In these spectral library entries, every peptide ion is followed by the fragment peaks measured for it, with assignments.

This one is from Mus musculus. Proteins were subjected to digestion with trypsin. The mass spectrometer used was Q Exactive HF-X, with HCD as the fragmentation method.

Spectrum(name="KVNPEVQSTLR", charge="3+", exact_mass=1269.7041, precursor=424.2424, mz=np.array([101.072,102.056,110.072,112.051,120.081,129.103,130.087,136.062,136.076,147.114,152.057,166.061,173.129,175.120,185.165,186.124,199.109,199.181,201.124,216.796,220.109,227.103,233.166,237.135,261.161,266.125,272.172,288.204,293.671,303.924,306.049,333.187,342.213,350.220,365.193,386.014,389.252,396.227,403.203,438.711,439.269,456.227,462.231,476.283,505.761,530.744,551.289,562.306,568.310,575.315,580.278,582.336,586.333,587.316,603.311,604.344,630.285,646.326,647.316,667.374,695.421,703.415,757.360,774.387]), rel_int=np.array([0.09,0.15,0.28,0.16,1.00,0.40,0.05,0.36,0.18,0.07,0.05,0.08,0.21,0.23,0.10,0.06,0.05,0.05,0.12,0.08,0.05,0.08,0.28,0.15,0.05,0.08,0.38,0.13,0.05,0.07,0.06,0.12,0.12,0.07,0.05,0.07,0.06,0.05,0.13,0.07,0.06,0.26,0.31,0.31,0.10,0.10,0.05,0.08,0.21,0.10,0.06,0.10,0.06,0.10,0.05,0.17,0.06,0.21,0.10,0.08,0.10,0.08,0.06,0.25]), assignment=["imm. Q","imm. E","","","","","","","","","","","","y1+","","y3-H2O++","","","","","","","","","","","","y2+","y5-H2O++","","","","b3+","","","","y3+","","","","b4+","","","y4+","","","b5-NH3+","","b5+","","","","y5-H2O+","y5-NH3+","","y5+","","","","b6+","","y6+","",""])
Posterior probability: 99%

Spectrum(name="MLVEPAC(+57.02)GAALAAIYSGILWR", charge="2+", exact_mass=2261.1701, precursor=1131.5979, mz=np.array([118.536,118.577,120.081,136.076,175.120,217.138,245.132,289.582,303.902,303.943,305.606,344.198,355.318,356.219,528.219,692.657,731.414,810.350,887.377,894.486,895.471,1009.568,1078.610,1149.631,1150.617,1262.715,1333.753,1461.795,1790.963]), rel_int=np.array([0.11,0.10,0.13,0.14,0.13,0.13,0.35,0.10,0.20,1.00,0.09,0.14,0.10,0.11,0.12,0.14,0.14,0.10,0.20,0.19,0.29,0.13,0.21,0.34,0.13,0.19,0.21,0.19,0.19]), assignment=["","","","imm. Y","y1+","a2+","b2+","","","","","b3+","","","PAC(+57.02)GAA internal","","y6+","","","y7+","y17++","","y9+","y10+","","y11+","y12+","y14+",""])
Posterior probability: 99%